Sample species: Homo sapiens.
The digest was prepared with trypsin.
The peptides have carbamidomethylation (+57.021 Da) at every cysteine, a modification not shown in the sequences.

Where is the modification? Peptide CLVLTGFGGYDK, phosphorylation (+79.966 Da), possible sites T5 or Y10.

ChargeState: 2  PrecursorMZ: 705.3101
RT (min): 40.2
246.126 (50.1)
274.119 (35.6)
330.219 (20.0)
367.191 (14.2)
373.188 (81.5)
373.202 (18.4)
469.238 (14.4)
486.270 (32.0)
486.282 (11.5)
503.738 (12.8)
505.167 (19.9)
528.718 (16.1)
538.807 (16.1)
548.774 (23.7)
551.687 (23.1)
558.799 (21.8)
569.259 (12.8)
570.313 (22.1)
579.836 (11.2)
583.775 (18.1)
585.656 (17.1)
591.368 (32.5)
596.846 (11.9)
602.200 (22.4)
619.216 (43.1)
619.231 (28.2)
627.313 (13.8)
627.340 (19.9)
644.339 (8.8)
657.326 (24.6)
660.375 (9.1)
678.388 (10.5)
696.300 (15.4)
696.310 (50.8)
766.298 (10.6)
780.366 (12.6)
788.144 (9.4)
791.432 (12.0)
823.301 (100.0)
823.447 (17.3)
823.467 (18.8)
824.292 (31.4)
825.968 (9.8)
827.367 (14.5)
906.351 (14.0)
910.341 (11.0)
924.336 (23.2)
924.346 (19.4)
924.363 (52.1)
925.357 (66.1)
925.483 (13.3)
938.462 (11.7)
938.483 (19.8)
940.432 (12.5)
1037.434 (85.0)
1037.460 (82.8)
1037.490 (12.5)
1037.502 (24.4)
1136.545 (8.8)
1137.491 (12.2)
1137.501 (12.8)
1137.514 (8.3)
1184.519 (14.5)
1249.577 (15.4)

Putting the modification on Y10 matches y3 at 505.167, y5 at 619.216 and y7 at 823.301; putting it on T5 does not. The modification is on Y10: CLVLTGFGGY[Phospho]DK.

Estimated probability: 99%
Annotated peaks:
- y7, 823.301
- y9, 1037.434
- b3, 373.188
- prec-H2O²⁺, 696.310
- a2, 246.126
- y5, 619.216
- b2, 274.119
- b4, 486.270
- y3, 505.167
- y8, 924.346
- y11, 1249.577
- b6, 644.339